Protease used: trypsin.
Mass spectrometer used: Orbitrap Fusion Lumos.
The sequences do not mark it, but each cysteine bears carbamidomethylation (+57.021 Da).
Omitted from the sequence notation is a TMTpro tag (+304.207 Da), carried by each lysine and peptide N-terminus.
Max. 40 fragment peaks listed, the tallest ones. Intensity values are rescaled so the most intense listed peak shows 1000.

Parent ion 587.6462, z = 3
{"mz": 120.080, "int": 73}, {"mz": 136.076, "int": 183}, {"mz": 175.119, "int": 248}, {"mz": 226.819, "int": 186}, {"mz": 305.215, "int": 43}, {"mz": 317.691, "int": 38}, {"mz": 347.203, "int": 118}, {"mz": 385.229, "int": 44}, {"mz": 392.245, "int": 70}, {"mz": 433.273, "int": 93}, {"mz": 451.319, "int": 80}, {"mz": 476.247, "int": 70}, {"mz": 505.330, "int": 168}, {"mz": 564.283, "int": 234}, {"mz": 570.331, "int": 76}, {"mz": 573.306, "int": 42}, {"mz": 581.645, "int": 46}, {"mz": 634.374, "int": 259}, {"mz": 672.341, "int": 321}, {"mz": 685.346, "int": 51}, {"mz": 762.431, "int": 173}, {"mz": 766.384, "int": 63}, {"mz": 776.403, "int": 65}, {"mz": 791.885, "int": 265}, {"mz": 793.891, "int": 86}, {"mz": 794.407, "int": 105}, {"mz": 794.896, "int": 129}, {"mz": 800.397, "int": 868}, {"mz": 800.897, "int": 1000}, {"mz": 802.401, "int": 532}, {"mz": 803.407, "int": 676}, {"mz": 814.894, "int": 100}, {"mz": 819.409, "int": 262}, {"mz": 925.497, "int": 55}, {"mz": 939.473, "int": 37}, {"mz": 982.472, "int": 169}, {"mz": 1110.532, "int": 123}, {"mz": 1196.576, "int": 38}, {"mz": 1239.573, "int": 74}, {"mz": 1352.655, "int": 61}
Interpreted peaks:
175.119 y1 +R
347.203 y3 +TA
476.247 y4 +E
564.283 y9++
685.346 y11++ +LE
392.245 b1 +S
505.330 b2 +L
634.374 b3 +E
762.431 b4 +Q
925.497 b5 +Y
672.341 y6-NH3
819.409 y7-NH3
982.472 y8-NH3
1110.532 y9-NH3
1239.573 y10-NH3
1352.655 y11-NH3
581.645 parent-H2O+++
120.080 imm(F)
136.076 imm(Y)
305.215 cleaved tag
Candidate sequences:
- SLEQYFGRETAR | high, 99%
Chemical formula: C71[13C]7H122N20[15N]2O24; Share of listed intensity explained: 38%; Bond coverage: 8 of 11; Observed mass: 1759.917 Da; Order not fixed by the main ion series: F6-R8, T10-A11